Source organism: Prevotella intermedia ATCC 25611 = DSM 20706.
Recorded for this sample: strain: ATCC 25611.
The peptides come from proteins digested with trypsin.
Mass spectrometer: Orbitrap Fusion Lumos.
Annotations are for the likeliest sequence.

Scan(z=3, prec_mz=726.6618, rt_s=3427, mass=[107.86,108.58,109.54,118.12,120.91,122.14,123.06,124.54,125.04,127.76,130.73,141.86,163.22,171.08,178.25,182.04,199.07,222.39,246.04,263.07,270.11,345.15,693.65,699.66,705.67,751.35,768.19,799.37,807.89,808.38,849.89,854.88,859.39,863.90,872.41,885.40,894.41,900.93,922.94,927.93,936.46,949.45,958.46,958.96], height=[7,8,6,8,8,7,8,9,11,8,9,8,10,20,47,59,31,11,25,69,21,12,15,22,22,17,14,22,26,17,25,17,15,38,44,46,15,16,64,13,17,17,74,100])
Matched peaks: no assignments
Call: unassigned